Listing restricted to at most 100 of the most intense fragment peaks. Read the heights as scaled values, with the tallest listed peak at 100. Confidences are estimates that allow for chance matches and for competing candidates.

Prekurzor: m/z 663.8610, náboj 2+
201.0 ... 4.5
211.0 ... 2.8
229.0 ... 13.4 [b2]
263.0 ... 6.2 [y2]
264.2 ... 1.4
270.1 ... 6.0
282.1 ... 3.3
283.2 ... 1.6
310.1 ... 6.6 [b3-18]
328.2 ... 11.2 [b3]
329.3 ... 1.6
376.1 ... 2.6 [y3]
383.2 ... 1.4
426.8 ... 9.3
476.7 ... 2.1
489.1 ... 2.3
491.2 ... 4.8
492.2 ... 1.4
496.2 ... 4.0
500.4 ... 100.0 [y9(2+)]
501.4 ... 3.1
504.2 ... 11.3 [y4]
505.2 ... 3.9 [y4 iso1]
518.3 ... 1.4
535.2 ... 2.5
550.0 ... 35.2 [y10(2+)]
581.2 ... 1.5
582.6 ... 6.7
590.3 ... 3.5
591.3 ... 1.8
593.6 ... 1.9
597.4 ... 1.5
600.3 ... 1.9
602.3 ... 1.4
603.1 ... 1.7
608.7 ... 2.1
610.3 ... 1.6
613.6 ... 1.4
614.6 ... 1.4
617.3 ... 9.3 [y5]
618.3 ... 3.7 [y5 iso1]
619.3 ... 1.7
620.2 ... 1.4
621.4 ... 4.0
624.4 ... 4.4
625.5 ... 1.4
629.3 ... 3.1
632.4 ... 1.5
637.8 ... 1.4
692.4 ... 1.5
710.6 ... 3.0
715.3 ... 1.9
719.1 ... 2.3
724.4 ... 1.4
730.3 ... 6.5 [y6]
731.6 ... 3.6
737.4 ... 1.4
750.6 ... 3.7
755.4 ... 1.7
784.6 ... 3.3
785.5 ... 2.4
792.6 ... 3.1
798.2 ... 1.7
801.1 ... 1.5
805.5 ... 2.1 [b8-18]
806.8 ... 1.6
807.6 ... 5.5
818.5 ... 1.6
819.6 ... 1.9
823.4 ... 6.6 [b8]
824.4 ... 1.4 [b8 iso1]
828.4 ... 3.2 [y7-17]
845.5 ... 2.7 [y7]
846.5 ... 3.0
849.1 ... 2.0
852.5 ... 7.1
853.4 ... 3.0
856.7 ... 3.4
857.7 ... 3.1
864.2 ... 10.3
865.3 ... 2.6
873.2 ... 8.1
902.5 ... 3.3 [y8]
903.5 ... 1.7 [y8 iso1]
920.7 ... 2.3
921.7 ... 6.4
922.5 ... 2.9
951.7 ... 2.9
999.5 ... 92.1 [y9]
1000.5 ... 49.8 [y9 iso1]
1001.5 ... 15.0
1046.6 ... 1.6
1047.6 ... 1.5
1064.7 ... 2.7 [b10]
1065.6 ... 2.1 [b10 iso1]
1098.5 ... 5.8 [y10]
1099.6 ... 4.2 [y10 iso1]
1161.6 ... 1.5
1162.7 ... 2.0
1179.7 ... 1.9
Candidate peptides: {"EVVPGDILKLDE": "very strong, 99%"}
Formula: C59H99N13O21
Calculated mass: 1325.7078 Da
Precursor error: -0.3 ppm
Explained intensity: 63%
Bond coverage: 9 of 11
From protein: Plasma membrane ATPase 1 (pma1, P09627)
Position in protein: 193-204
Precursor neutral mass: 1325.707 Da
Stretches of unproven order: E1-V2, D11-E12

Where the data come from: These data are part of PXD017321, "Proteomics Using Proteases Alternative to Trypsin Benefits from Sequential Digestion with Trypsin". The specimen is from Schizosaccharomyces pombe OY26. The sample: strain: oy26; material: whole cell lysate; extract: in-gel digest with GluC. Digestion: Glu-C. Note that the data were acquired on LTQ Orbitrap Elite with CID fragmentation. Fragments were measured at unit resolution, so match them within 0.5 m/z.